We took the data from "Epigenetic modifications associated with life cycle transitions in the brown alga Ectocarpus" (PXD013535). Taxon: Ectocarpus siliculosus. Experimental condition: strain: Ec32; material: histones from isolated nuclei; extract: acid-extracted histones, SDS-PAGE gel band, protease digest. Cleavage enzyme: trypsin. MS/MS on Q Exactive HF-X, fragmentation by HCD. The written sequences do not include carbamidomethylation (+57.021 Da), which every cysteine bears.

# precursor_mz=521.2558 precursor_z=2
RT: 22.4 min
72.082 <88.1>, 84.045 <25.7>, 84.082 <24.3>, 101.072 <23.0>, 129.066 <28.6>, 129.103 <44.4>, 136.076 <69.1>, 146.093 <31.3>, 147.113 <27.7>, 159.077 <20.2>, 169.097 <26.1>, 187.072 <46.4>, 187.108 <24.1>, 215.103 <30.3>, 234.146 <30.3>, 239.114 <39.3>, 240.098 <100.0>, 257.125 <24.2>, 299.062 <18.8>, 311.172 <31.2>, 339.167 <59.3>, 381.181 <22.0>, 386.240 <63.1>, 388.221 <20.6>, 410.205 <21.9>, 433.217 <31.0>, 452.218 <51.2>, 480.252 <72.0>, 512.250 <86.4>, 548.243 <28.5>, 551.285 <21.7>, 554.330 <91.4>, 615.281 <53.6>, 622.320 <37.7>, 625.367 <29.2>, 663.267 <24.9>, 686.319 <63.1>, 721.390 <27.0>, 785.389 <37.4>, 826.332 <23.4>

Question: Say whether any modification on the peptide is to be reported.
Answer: Yes, record oxidation on M7.

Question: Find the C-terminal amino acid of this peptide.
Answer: Residue: lysine (K).

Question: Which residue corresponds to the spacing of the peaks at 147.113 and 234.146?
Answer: The observed gap, 87.033, agrees with the residue mass of serine (S), 87.032.

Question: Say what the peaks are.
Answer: 147.113: y1 | 234.146: y2 | 381.181: y3 | 452.218: y4 | 615.281: y5 | 686.319: y6 | 785.389: y7 | 257.125: b2 | 129.103: y1-H2O | 388.221: y4-CH4SO | 551.285: y5-CH4SO | 622.320: y6-CH4SO | 721.390: y7-CH4SO | 239.114: b2-H2O | 240.098: b2-NH3 | 339.167: b3-NH3 | 410.205: b4-NH3 | 101.072: a1 | 512.250: precursor-H2O++ | 72.082: imm(V) | 84.045: imm(Q-NH3) | 84.082: imm(K-NH3) | 136.076: imm(Y)

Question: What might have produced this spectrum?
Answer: QQVAYAM(ox)SK, near certain, 99%
Looks chimeric with: VDYDDGGSGR, charge 2, m/z 520.72; its peaks: 215.103: b2 | 433.217: y5 | 548.243: y6 | 663.267: y7 | 826.332: y8